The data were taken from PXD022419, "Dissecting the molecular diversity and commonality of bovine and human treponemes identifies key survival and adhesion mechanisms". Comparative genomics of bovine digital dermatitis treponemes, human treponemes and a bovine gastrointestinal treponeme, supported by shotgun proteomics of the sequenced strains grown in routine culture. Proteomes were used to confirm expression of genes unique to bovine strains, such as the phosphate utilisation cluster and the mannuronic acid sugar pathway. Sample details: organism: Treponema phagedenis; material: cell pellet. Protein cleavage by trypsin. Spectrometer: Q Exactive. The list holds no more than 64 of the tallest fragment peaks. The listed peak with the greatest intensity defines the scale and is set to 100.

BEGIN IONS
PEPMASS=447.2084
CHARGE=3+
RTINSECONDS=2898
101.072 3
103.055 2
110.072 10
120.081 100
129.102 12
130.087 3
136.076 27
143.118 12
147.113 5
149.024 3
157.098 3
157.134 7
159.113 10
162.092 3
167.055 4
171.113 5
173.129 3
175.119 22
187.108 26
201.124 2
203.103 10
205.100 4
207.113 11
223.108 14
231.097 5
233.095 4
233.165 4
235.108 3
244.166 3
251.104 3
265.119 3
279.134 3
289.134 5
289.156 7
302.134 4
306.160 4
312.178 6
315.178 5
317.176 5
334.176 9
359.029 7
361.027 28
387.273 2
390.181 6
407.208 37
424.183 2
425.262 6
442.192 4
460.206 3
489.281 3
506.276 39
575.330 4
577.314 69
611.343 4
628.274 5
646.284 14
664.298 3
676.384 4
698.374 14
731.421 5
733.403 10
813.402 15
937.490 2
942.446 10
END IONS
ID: FSYEDSWLHR 99%
Mods: none
Chemical formula: C62H82N16O18
Theoretical neutral mass: 1338.5993 Da
Mass error: +3.0 ppm
Cleavages seen: 8 of 9
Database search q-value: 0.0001
Protein: Zf-HC2 domain-containing protein (FUT82_03955, A0A0B7GXE7)
Protein positions: 84-93
Observed mass: 1338.603 Da
Order taken from the database: F1-S2
Marked peaks: y1 at 175.119, y2 at 312.178, y3 at 425.262, y4 at 611.343, y5 at 698.374, y6 at 813.402, y6++ at 407.208, y7 at 942.446, b2 at 235.108, a2 at 207.113, imm H at 110.072, imm F at 120.081, imm Y at 136.076
Further peaks fit a co-eluting peptide: TEATGFGVAVTMR (3+, m/z 447.23): b2 at 231.097, b3 at 302.134, y2 at 306.160, b5 at 460.206, y4 at 506.276, y5 at 577.314, b7 at 664.298, y6 at 676.384, y7 at 733.403, y9 at 937.490